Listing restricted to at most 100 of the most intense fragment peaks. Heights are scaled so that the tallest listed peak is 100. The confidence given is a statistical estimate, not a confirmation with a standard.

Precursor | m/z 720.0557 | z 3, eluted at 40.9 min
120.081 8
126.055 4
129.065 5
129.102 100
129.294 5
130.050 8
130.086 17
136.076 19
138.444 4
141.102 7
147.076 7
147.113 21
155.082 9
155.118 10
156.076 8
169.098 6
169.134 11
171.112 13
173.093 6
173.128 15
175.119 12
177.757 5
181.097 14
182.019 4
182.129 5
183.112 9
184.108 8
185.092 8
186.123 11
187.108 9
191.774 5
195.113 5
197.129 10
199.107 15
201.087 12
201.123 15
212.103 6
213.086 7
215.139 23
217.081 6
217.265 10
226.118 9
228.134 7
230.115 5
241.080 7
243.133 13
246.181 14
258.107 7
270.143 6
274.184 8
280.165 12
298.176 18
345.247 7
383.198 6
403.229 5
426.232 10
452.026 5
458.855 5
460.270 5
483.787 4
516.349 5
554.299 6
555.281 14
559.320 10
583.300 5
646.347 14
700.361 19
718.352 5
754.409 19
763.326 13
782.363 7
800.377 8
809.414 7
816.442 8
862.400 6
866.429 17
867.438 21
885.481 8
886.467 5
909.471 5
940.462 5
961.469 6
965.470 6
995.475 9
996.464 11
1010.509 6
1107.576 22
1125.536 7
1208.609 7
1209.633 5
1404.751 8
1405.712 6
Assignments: {"y1-H2O": 129.102, "y1-NH3": 130.086, "y1": 147.113, "y3++": 173.128, "b2-H2O": 182.129, "b2-NH3": 183.112, "y2": 246.181, "int(APT)": 270.143, "b3-NH3": 280.165, "int(PTV)": 298.176, "y3": 345.247, "b8++": 426.232, "y4": 460.270, "y10++": 554.299, "b7": 754.409, "y7": 816.442, "y9": 1010.509, "y10": 1107.576, "y11": 1208.609, "y13": 1404.751}
Assignment: KAPTVQEPVTPGHQVEDVVK
Confidence in the match: firm
Molecular formula: C95H156N26O31
Calculated monoisotopic mass: 2157.1430 Da
Mass error: +1.1 ppm
Matched intensity: 34%
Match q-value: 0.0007

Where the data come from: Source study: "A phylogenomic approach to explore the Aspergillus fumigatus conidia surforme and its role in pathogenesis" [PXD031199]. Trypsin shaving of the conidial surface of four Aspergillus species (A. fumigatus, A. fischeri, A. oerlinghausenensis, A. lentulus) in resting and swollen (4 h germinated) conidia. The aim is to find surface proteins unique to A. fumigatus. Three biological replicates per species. Recorded for this sample: material: conidial surface peptides (trypsin shaving); medium: potato dextrose agar. Proteins were digested with trypsin. The instrument used was Q Exactive HF.